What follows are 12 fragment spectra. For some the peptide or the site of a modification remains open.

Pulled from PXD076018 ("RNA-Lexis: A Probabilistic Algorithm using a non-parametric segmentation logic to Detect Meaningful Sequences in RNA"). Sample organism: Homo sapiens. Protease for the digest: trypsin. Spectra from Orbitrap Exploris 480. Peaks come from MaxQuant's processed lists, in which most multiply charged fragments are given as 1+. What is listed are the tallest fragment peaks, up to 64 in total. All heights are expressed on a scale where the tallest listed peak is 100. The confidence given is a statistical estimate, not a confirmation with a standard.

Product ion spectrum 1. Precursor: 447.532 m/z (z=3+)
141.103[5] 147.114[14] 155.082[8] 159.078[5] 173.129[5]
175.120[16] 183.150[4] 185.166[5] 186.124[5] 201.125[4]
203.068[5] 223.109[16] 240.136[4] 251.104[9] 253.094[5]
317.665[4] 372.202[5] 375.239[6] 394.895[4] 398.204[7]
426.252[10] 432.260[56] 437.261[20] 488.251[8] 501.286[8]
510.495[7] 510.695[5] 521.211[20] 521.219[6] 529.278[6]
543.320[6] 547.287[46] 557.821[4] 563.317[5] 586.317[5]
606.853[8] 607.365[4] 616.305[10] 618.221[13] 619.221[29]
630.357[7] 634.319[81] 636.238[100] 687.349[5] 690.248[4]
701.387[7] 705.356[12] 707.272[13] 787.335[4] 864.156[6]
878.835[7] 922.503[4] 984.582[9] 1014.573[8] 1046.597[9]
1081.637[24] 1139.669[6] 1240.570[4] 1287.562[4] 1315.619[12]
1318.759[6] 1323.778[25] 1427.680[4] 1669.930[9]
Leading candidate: HN(deam)GPNDASDGTVR
Confidence: high
Assigned peaks:
  636.238 b6+
  634.319 y6+
  432.260 y4+
  547.287 y5+
  619.221 b6-NH3+
  521.211 b5+
  175.120 y1+
  618.221 b6-H2O+
  707.272 b7+
  705.356 y7+
  616.305 y6-H2O+
  155.082 GP internal
  375.239 y3+
  529.278 y5-H2O+
  253.094 b2+
  159.078 AS internal
  687.349 y7-H2O+
  173.129 TV-CO internal
  203.068 SD internal
  201.125 TV internal
  690.248 b7-NH3+
  317.665 y6++

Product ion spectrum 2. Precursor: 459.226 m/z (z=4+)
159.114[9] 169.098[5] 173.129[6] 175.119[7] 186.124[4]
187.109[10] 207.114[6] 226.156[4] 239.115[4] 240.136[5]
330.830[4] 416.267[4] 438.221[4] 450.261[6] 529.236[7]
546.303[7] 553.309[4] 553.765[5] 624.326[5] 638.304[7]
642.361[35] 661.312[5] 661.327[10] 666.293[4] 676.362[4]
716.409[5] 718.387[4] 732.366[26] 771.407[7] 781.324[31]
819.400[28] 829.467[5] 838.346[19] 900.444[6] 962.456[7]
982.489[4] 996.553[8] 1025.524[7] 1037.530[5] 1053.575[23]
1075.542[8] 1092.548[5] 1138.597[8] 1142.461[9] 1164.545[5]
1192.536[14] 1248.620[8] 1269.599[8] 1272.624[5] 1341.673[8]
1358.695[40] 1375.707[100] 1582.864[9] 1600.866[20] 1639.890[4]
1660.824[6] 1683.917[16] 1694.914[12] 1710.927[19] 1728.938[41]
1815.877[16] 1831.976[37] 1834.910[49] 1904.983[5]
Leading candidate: RGEEGHDPK(cam)EPEQLR
Confidence: low
Other candidates: (cam)-RGEEGHDPKEPEQLR, very low; RGEEGHD(cam)PKEPEQLR, very low; RGEEGH(cam)DPKEPEQLR, very low
Assigned peaks (top candidate):
  642.361 y5+
  781.324 b7+
  1053.575 y8+
  1192.536 b10+
  529.236 b5+
  638.304 a6+
  771.407 y6+
  175.119 y1+
  1164.545 a10+
  666.293 b6+
  416.267 y3+

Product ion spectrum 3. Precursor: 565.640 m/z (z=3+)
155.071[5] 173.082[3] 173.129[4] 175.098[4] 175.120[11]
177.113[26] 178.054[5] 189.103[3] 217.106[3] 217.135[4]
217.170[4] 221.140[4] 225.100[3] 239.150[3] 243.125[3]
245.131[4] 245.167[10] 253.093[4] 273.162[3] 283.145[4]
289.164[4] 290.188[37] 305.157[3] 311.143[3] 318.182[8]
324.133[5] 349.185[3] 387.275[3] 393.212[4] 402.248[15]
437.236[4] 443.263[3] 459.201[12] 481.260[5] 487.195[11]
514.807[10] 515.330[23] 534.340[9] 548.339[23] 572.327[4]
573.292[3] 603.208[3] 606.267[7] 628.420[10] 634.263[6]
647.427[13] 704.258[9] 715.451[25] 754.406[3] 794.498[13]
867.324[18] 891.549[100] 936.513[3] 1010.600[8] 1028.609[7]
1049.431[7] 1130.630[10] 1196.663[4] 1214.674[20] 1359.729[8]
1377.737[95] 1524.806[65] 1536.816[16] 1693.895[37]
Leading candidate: (cam)-LFYADHPFIFLVR
Confidence: high
Assigned peaks:
  891.549 y7+
  1377.737 y11+
  1524.806 y12+
  290.188 a2+
  1214.674 y10+
  647.427 y5+
  794.498 y6+
  487.195 YADH internal
  175.120 y1+
  514.807 y8++
  534.340 y4+
  318.182 b2+
  1359.729 y11-H2O+
  1028.609 y8+
  324.133 ADH internal
  1196.663 y10-H2O+
  572.327 y9++
  253.093 DH internal
  245.131 PF internal
  217.135 PF-CO internal
  283.145 FY-CO internal
  311.143 FY internal
  225.100 DH-CO internal
  387.275 y3+

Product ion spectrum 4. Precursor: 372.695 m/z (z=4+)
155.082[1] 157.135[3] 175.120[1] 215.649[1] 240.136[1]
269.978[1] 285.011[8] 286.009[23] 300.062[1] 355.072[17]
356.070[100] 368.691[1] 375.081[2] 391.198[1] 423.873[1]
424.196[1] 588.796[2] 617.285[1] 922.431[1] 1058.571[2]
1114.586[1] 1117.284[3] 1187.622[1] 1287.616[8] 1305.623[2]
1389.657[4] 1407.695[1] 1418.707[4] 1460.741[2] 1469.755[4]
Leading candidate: QATENAK(cam)EEVRR
Confidence: very low
Other candidates: QATENAKE(cam)EVRR, very low; QATENAKEE(cam)VRR, very low
Assigned peaks (top candidate):
  1058.571 y8+
  1187.622 y9+
  215.649 y3++
  175.120 y1+

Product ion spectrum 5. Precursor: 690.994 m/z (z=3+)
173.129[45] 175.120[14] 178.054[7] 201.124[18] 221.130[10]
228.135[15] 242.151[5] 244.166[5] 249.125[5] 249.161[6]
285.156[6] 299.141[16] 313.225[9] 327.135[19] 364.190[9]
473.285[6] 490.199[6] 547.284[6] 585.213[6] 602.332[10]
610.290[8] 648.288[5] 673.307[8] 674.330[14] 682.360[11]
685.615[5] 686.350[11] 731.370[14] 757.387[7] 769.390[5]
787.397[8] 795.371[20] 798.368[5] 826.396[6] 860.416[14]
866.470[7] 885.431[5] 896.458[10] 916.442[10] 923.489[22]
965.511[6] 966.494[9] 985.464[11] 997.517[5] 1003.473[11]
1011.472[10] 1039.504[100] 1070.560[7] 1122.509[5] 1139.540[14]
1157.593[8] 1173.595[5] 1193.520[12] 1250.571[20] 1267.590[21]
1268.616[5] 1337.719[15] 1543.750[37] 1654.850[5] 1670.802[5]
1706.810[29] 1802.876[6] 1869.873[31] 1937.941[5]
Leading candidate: TFNIKN(deam)DFTEEEEAQVR
Confidence: moderate
Assigned peaks:
  175.120 y1+
  731.370 y6+
  860.416 y7+
  985.464 y16++
  602.332 y5+
  221.130 a2+
  610.290 y10-H2O++
  473.285 y4+
  798.368 y13++
  249.125 b2+

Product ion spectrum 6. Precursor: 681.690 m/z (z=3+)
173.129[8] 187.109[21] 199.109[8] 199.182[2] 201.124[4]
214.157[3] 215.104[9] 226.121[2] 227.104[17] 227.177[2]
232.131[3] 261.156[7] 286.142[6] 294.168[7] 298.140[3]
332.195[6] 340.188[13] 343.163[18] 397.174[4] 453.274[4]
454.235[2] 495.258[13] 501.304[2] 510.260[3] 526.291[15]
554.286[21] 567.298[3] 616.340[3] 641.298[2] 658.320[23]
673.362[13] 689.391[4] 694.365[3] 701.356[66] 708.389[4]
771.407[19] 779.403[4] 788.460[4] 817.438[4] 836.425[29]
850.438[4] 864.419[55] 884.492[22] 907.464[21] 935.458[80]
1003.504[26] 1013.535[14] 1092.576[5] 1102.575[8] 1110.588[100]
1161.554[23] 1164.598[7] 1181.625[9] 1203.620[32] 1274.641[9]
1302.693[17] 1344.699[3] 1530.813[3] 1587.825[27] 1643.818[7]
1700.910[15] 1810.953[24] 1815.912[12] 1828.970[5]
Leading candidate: no peptide assigned

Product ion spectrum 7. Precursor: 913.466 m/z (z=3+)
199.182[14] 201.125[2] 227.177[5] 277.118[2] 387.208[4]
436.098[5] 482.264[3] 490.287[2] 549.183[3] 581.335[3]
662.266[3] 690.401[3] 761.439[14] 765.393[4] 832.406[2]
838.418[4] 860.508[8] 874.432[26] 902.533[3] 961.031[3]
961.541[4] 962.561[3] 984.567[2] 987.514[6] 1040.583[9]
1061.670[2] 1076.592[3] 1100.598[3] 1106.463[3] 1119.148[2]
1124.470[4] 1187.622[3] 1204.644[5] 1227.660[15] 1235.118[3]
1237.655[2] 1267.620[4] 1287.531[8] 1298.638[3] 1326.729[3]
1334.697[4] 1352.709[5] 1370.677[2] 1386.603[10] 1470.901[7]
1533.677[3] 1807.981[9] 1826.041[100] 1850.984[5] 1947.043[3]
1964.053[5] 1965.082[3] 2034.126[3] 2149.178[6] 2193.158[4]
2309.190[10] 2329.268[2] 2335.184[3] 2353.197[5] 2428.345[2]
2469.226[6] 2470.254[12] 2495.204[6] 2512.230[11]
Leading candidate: LIC(cam)C(cam)DILDVLDK(carb)HLIPAANTGESK
Confidence: very low
Assigned peaks:
  874.432 y9+
  199.182 a2+
  2512.230 y22+
  2495.204 y22-NH3+
  987.514 y10+
  1964.053 y18+
  436.098 C(cam)C(cam)D internal
  227.177 b2+
  1850.984 y17+
  387.208 b3+
  662.266 b5+
  1100.598 y11+
  2335.184 y21-NH3+
  549.183 IC(cam)C(cam)D internal
  1947.043 y18-NH3+
  1237.655 y12+

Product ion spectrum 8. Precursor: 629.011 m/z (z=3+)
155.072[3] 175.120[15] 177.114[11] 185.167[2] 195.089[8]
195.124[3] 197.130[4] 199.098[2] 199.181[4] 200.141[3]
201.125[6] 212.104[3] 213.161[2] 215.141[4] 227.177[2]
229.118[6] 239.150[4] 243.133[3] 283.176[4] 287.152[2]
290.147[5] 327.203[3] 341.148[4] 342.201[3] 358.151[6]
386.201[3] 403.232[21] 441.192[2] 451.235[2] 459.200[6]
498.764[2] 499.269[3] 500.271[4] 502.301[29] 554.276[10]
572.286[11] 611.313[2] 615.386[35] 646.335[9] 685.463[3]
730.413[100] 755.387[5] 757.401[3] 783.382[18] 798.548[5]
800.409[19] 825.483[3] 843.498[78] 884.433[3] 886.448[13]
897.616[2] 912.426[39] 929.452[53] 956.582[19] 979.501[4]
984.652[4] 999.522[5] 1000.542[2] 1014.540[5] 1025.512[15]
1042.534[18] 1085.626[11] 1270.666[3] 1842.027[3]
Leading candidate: GHYTIGK(carb)EIIDLVLDR
Confidence: high
Assigned peaks:
  730.413 y6+
  843.498 y7+
  929.452 b8+
  912.426 b8-NH3+
  615.386 y5+
  502.301 y4+
  403.232 y3+
  956.582 y8+
  800.409 b7+
  1042.534 b9+
  783.382 b7-NH3+
  1025.512 b9-NH3+
  175.120 y1+
  1085.626 y9+
  572.286 b5+
  554.276 b5-H2O+
  195.089 b2+
  358.151 b3+
  229.118 ID internal
  459.200 b4+
  201.125 ID-CO internal
  290.147 y2+
  1014.540 a9+
  197.130 TI-H2O internal
  215.141 TI internal
  199.181 II-CO internal
  342.201 IID internal
  825.483 y7-H2O+
  386.201 y3-NH3+
  441.192 b4-H2O+
  185.167 LV-CO internal
  213.161 LV internal
  227.177 II internal

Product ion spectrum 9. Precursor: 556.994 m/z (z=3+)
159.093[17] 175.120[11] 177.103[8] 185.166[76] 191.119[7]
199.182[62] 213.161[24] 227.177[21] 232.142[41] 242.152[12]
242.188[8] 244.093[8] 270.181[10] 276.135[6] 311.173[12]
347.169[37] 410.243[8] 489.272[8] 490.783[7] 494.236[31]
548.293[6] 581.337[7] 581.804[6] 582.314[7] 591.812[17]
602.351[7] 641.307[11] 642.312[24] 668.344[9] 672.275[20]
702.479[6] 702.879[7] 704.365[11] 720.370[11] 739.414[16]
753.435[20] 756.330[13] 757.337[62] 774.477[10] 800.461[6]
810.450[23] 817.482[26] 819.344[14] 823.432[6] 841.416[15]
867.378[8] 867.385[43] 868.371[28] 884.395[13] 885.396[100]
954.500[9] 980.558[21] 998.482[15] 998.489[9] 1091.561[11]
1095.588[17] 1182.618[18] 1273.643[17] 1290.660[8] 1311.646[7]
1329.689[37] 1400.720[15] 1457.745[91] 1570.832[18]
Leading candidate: none found

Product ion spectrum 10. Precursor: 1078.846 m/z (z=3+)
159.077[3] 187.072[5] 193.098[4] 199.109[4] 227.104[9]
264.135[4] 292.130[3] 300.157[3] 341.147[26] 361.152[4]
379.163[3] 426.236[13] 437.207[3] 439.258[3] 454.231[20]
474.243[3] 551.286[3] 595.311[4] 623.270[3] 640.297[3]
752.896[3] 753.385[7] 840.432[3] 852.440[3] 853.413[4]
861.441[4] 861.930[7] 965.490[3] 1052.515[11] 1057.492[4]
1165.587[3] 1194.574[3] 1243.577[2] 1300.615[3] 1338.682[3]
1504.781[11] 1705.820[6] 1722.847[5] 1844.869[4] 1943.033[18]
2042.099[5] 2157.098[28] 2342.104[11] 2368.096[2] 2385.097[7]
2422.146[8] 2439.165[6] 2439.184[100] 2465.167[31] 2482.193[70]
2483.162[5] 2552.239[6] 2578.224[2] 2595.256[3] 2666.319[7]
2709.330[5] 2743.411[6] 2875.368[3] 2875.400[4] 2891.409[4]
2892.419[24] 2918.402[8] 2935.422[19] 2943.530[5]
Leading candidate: DAIPENLPPLTADFAEDKDVC(cam)KNYQEAK(carb)
Confidence: very low
Other candidates: DAIPENLPPLTADFAEDK(carb)DVC(cam)KNYQEAK, very low
Assigned peaks (top candidate):
  2482.193 y21+
  2465.167 y21-NH3+
  341.147 PEN internal
  454.231 IPEN internal
  2935.422 y25+
  2918.402 y25-NH3+
  2422.146 b22-H2O+
  753.385 b7+
  2385.097 y20+
  2709.330 y23+
  187.072 b2+
  595.311 PPLTAD internal
  2595.256 y22+
  640.297 b6+
  300.157 b3+
  623.270 b6-NH3+
  551.286 PENLP internal
  159.077 a2+
  2578.224 y22-NH3+
  2368.096 y20-NH3+

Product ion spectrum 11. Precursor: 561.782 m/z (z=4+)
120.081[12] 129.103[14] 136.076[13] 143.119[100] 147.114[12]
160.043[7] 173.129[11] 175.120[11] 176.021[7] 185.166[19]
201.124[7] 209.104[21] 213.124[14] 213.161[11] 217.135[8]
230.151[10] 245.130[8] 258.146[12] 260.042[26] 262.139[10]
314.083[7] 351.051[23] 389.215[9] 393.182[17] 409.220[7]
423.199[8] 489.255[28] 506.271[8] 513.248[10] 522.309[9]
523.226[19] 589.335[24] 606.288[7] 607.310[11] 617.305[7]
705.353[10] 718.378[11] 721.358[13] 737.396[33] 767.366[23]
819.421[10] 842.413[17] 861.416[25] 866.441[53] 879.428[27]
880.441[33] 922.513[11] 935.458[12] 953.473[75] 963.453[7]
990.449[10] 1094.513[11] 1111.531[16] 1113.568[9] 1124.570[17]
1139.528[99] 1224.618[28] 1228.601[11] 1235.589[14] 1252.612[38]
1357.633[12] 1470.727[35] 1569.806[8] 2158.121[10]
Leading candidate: HAAENPGK(cam)YNILGTNTIMDK
Confidence: moderate
Assigned peaks:
  1139.528 b10+
  1252.612 b11+
  1224.618 a11+
  879.428 y8+
  861.416 y8-H2O+
  209.104 b2+
  523.226 b5+
  393.182 y3+
  1111.531 a10+
  1235.589 b11-NH3+
  129.103 y1-H2O+
  136.076 immonium Y
  721.358 y6+
  147.114 y1+
  607.310 y5+
  513.248 b9++
  262.139 y2+
  423.199 b8-NH3++
  506.271 y4+
  617.305 PGK(cam)YN internal

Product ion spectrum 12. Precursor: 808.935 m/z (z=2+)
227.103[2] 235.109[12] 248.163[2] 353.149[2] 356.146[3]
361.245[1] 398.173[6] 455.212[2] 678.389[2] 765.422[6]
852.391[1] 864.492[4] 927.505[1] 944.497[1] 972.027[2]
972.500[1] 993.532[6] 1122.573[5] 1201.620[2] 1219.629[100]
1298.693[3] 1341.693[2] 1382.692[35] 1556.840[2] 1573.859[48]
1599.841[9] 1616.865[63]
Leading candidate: K(carb)FWGKYLYEIAR
Confidence: low
Assigned peaks:
  1616.865 precursor+
  1298.693 y10+
  927.505 y7+